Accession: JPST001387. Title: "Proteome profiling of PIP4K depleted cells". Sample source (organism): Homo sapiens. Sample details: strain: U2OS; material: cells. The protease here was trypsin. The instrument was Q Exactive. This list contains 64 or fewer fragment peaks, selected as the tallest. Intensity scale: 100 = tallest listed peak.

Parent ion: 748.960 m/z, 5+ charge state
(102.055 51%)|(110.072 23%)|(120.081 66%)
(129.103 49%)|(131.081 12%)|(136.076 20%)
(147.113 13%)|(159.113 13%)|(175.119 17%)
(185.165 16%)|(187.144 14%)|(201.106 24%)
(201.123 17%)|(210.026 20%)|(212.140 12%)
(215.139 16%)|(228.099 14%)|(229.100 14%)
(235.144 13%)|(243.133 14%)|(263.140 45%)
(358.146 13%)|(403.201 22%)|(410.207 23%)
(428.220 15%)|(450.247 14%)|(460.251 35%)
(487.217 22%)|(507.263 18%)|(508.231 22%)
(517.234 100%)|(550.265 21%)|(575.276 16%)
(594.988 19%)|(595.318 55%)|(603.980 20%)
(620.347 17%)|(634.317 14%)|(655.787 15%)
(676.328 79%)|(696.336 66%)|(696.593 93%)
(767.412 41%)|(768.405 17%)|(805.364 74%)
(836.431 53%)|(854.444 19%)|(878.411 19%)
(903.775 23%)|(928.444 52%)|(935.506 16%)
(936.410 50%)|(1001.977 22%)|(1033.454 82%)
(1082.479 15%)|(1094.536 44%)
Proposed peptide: VNVHGIFSVSSASLVEVHKSEENEEPMETDQNAK
Match confidence: 0.90
Modified residues: none | Monoisotopic mass: 3739.7635 Da | Intensity explained: 53% | Cleavages seen: 12 of 33 | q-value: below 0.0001 | Protein: Heat shock 70 kDa protein 4 (HSPA4, P34932) | Neutral mass: 3739.764 Da
Annotation: 102.055 Imm-E, 110.072 Imm-H, 120.081 Imm-F, 129.103 y1-H2O, 147.113 y1, 201.106 internal PM-CO, 201.123 y2-NH3, 229.100 internal PM, 450.247 b4, 460.251 y4, 507.263 b5, 508.231 y9-H2O++, 517.234 y9++, 575.276 y5, 620.347 b6, 634.317 b13-H2O++, 676.328 y6, 767.412 b7, 805.364 y7, 836.431 b8-H2O, 854.444 b8, 935.506 b9-H2O, 936.410 y8, 1033.454 y9